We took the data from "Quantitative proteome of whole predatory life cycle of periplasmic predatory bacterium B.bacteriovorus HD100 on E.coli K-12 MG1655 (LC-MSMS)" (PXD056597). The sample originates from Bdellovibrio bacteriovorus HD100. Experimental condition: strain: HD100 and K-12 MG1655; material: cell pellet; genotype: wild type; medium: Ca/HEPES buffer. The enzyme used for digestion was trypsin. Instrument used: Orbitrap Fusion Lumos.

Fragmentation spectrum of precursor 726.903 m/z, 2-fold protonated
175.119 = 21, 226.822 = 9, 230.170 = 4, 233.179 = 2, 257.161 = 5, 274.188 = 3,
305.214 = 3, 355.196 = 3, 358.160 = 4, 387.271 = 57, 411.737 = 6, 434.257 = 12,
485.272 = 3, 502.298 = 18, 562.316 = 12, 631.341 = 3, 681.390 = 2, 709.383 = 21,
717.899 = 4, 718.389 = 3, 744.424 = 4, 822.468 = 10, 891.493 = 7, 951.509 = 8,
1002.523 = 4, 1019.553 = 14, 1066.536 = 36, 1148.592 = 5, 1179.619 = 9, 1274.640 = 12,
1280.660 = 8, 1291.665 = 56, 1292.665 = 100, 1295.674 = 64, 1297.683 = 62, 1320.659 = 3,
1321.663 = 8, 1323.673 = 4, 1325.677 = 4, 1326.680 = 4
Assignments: 175.119 y1; 274.188 y2; 387.271 y3; 502.298 y4; 631.341 y5; 744.424 y6; 891.493 y7; 1019.553 y8; 434.257 b1; 562.316 b2; 709.383 b3; 822.468 b4; 951.509 b5; 1066.536 b6; 1179.619 b7; 257.161 y2-NH3; 485.272 y4-NH3; 1002.523 y8-NH3; 681.390 a3; 717.899 precursor-H2O++; 718.389 precursor-NH3++; 358.160 LED internal; 305.214 tag ion
Putative IDs:
1. [TMTpro]-EQFLEDLVR, firm, 99%
Modifications: a TMTpro tag on the N-terminus; Bond coverage: 8 of 8; From protein: peptidylprolyl isomerase (ppiD, Q6MRQ5); Position in protein: 55-63; Organism: Bdellovibrio bacteriovorus; Observed mass: 1451.791 Da